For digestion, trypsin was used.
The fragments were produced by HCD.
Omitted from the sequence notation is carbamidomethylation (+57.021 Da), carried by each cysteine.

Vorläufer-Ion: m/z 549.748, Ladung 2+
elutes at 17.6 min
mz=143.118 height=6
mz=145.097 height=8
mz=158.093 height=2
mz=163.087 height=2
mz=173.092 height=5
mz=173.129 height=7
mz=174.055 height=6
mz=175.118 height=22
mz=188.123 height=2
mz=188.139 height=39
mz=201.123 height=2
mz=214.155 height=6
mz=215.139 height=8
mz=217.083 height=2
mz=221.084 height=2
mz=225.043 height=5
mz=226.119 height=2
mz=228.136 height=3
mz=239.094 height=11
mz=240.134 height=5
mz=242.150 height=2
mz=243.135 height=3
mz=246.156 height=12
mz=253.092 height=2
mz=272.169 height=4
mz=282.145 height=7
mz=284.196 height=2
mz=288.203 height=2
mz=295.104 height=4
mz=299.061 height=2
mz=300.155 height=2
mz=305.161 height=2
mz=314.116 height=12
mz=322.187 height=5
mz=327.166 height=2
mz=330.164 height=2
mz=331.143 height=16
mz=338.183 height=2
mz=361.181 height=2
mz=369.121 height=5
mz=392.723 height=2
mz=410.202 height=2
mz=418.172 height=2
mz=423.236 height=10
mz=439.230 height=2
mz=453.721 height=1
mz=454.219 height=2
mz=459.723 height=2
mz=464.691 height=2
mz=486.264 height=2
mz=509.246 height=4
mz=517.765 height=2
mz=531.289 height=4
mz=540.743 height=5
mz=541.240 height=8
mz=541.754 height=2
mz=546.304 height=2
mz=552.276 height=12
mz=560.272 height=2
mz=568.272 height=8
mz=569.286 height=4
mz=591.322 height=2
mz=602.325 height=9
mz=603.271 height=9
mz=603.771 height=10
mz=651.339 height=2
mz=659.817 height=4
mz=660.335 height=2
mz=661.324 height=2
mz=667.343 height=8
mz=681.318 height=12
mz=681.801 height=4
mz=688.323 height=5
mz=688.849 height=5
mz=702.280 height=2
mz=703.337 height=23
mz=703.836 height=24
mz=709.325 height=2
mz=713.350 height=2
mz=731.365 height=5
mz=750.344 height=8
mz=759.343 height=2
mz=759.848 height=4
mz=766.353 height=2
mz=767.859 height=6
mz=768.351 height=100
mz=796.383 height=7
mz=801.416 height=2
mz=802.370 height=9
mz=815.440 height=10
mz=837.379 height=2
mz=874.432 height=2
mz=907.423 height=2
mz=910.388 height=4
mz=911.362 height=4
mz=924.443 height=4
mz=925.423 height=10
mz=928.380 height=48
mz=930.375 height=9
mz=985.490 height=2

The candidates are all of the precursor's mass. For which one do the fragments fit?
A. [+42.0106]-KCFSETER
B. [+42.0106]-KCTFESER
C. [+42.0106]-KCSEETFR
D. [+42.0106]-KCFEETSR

Chosen: C ([+42.0106]-KCSEETFR). Tally of matched b and y ions: 5 for A, 5 for B, 10 for C and 5 for D.

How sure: 0.98
Peak assignments: 143.118 (a1), 158.093 (y1-NH3), 175.118 (y1), 217.083 (int SE), 305.161 (y2-NH3), 314.116 (b2-NH3), 322.187 (y2), 331.143 (b2), 418.172 (b3), 423.236 (y3), 464.691 (y7++), 540.743 (parent-H2O++), 552.276 (y4), 681.318 (y5), 750.344 (y6-H2O), 768.351 (y6), 911.362 (y7-NH3), 928.380 (y7)